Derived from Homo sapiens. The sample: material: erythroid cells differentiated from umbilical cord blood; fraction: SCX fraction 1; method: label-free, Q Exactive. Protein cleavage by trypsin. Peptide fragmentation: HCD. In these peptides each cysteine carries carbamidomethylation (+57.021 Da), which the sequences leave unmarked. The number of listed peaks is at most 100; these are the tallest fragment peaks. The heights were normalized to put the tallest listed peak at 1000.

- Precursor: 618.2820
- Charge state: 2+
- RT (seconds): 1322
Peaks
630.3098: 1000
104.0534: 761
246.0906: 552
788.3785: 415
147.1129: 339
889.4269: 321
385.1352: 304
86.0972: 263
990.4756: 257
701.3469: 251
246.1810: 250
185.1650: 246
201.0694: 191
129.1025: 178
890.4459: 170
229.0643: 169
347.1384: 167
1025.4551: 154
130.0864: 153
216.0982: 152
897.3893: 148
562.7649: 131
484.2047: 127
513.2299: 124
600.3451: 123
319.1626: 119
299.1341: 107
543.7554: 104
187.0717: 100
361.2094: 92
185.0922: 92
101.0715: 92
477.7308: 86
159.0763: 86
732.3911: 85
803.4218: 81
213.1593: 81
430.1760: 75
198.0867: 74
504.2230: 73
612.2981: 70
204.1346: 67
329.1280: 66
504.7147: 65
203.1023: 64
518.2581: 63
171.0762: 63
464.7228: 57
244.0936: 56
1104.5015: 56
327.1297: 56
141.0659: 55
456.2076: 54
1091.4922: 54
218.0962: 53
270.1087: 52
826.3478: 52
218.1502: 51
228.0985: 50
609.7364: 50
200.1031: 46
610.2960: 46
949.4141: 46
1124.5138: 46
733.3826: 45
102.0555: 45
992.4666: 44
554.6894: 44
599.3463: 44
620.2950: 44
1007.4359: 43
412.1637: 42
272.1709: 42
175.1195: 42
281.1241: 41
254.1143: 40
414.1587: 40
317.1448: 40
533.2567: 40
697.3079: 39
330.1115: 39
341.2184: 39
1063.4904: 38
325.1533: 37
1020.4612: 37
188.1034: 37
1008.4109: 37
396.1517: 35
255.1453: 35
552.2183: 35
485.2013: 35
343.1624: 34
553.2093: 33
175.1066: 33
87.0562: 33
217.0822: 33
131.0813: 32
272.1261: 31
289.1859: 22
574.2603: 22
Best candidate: MNTTSAPGDDVK 99%
Molecular formula: C49H82N14O21S
Error: -0.4 ppm
Share of listed intensity explained: 60%
From protein: Dedicator of cytokinesis protein 2 (DOCK2, Q92608)
Order taken from the database: M1-N2, G8-D9
Peak labels: 87.06 imm N, 104.05 imm M, 129.10 y1-H2O, 130.09 y1-NH3, 131.08 int SA-CO, 141.07 int SA-H2O, 147.11 y1, 159.08 int SA, 175.11 int TT-CO, 185.09 int TT-H2O, 188.10 int NT-CO, 198.09 int NT-H2O, 203.10 int TT, 216.10 int NT, 218.10 a2, 229.06 b2-NH3, 246.09 b2, 246.18 y2, 270.11 int PGD, 299.13 int NTT-H2O, 317.14 int NTT, 329.13 b3-H2O, 330.11 b3-NH3, 347.14 b3, 361.21 y3, 385.14 int PGDD, 430.18 b4-H2O, 484.20 int PGDDV, 533.26 y5, 543.76 y11-H2O 2+, 612.30 y6-H2O, 630.31 y6, 701.35 y7, 788.38 y8, 889.43 y9, 990.48 y10